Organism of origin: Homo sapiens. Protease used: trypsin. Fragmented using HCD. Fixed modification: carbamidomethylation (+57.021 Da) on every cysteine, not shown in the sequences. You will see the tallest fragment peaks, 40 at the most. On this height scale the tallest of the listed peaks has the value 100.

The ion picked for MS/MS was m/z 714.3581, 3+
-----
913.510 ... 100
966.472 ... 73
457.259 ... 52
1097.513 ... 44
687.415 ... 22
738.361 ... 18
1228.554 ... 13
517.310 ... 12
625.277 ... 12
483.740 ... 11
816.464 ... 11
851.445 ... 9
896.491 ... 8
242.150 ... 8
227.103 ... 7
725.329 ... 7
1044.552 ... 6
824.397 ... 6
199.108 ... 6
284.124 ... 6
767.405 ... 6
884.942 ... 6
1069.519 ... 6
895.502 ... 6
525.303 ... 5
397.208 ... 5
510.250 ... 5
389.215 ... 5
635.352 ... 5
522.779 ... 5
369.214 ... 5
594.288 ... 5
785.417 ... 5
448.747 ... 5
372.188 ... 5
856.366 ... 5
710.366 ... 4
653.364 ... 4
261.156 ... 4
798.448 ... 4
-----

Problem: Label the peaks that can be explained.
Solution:
- 913.510: y8
- 966.472: b9
- 457.259: y8²⁺
- 1097.513: b10
- 687.415: y6
- 738.361: b7
- 1228.554: b11
- 517.310: y4
- 625.277: b6
- 483.740: b9²⁺
- 816.464: y7
- 851.445: b8
- 896.491: y8-NH3
- 242.150: b3
- 227.103: int PE
- 1044.552: y9
- 199.108: int PE-CO
- 284.124: int PEG
- 884.942: y15²⁺
- 1069.519: a10
- 895.502: y8-H2O
- 525.303: int PEGIK
- 397.208: int PEGI
- 510.250: b5
- 389.215: y3
- 522.779: y9²⁺
- 448.747: y8-NH3²⁺
- 372.188: y3-NH3
- 710.366: a7
- 653.364: int PEGIKQ
- 261.156: y2
- 798.448: y7-H2O

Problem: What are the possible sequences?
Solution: AAVMHDILDMMPEGIKQNK
Match confidence: 0.99

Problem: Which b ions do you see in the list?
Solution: b3, b5, b6, b7, b8, b9, b10 and b11.